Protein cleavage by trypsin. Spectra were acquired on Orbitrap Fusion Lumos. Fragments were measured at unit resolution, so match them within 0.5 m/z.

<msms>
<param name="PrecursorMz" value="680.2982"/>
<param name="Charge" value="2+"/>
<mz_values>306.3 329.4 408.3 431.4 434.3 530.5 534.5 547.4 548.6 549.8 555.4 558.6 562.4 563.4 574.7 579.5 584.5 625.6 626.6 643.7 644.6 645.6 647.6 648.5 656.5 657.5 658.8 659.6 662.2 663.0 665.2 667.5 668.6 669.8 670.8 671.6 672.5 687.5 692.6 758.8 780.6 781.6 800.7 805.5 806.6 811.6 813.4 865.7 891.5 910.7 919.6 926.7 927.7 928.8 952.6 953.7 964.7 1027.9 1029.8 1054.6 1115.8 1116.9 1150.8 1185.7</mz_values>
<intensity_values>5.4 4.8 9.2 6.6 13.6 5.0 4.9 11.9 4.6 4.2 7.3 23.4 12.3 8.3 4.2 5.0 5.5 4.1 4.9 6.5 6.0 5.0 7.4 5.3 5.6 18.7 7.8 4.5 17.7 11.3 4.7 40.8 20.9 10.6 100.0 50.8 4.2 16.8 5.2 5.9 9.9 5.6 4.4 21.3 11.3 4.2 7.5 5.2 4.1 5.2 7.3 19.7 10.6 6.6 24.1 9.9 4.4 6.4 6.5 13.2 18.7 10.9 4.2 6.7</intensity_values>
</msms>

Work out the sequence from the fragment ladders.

The precursor at m/z 680.2982, charge 2+, has a neutral mass of 1358.582 Da.

Beginning at water plus a proton (19.018), read the y ions from the C-terminus:
y2 306.3: +287.3 = a gap, perhaps M + R, or T + W
y3 434.3: +128.0 = K/Q
y4 547.4: +113.1 = L/I
y6 805.5: +258.1 = a gap consistent with E + E
y7 952.6: +147.1 = F
y8 1115.8: +163.2 = Y
Beyond the last y ion, up to the whole peptide (MH+): 243.8 = a gap, perhaps D + E, or F + P, or L/I + M, or M(+15.99) + P

Beginning at a proton (1.007), read the b ions from the N-terminus:
b? 408.3: +407.3 = an open gap
b? 555.4: +147.1 = F
b? 813.4: +258.0 = a gap consistent with E + E
b? 1054.6: +241.2 = a gap, perhaps K/Q + L/I
b? 1185.7: +131.1 = M
Subtract the last b ion from the whole peptide (MH+, less water): 155.9 = R

These singly charged ions give only part of the sequence: [243.8 Da]YF[258.0 Da]L(K/Q)MR. Mass does not tell L from I, so L stands for either.

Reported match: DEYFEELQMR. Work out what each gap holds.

The gap of 243.8 is DE, calculated 244.070.
The gap of 258.0 is EE, calculated 258.085.
The whole peptide comes to 1358.581 Da, against 1358.582 measured.

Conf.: 99%
Peak identities:
ion	m/z
y2	306.3
b3	408.3
y3	434.3
y4-NH3	530.5
y4	547.4
y4 13C	548.6
b4	555.4
y8^2	558.6
y6	805.5
y6 13C	806.6
b6	813.4
y7	952.6
y7 13C	953.7
b8	1054.6
y8	1115.8
y8 13C	1116.9
b9	1185.7